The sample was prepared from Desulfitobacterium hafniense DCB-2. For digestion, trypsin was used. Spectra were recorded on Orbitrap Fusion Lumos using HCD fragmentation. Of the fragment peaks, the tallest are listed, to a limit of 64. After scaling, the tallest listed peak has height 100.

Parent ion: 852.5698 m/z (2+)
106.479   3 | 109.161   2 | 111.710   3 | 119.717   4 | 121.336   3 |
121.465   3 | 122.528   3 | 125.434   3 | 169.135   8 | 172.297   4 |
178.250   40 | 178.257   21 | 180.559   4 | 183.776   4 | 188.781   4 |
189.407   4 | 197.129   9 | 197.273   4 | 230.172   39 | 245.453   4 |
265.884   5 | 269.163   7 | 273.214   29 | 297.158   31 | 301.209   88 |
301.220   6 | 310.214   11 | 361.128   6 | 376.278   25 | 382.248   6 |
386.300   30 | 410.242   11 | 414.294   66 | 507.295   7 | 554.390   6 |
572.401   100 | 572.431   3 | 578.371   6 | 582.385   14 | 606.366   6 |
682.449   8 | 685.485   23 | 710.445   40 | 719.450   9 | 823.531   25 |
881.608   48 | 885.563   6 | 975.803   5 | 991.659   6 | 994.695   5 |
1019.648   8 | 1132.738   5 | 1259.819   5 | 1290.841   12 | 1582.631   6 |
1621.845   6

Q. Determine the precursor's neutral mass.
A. 1703.125 Da, from (m/z − 1.00728) × 2.

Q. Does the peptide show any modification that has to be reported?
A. Yes (a TMT 6/10/11-plex tag on the N-terminus and a TMT 6/10/11-plex tag on K12).

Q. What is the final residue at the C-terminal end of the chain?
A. K = lysine.

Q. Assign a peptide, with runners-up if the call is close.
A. [TMT6plex]-AIPAQLPVLPVK[TMT6plex] - 0.99

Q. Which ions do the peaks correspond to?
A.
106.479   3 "none" | 109.161   2 "none" | 111.710   3 "none" | 119.717   4 "none" | 121.336   3 "none" |
121.465   3 "none" | 122.528   3 "none" | 125.434   3 "none" | 169.135   8 "int(PV-CO)" | 172.297   4 "none" |
178.250   40 "none" | 178.257   21 "none" | 180.559   4 "none" | 183.776   4 "none" | 188.781   4 "none" |
189.407   4 "none" | 197.129   9 "int(PV)" | 197.273   4 "none" | 230.172   39 "cleaved tag" | 245.453   4 "none" |
265.884   5 "none" | 269.163   7 "none" | 273.214   29 "a1" | 297.158   31 "int(PAQ)" | 301.209   88 "b1" |
301.220   6 "none" | 310.214   11 "int(LPV)" | 361.128   6 "none" | 376.278   25 "y1" | 382.248   6 "none" |
386.300   30 "a2" | 410.242   11 "int(IPAQ)" | 414.294   66 "b2" | 507.295   7 "int(PAQLP)" | 554.390   6 "y3-H2O" |
572.401   100 "y3" | 572.431   3 "none" | 578.371   6 "none" | 582.385   14 "b4" | 606.366   6 "int(PAQLPV)" |
682.449   8 "a5" | 685.485   23 "y4" | 710.445   40 "b5" | 719.450   9 "none" | 823.531   25 "b6" |
881.608   48 "y6" | 885.563   6 "none" | 975.803   5 "none" | 991.659   6 "a8" | 994.695   5 "y7" |
1019.648   8 "b8" | 1132.738   5 "b9" | 1259.819   5 "none" | 1290.841   12 "y10" | 1582.631   6 "none" |
1621.845   6 "none"

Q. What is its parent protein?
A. Tyrosine--tRNA ligase (tyrS, B8FP71), residues 324 to 335.

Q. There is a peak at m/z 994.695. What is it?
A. m/z 994.695, ion y7, the last 7 residues (LPVLPVK), charge 1+.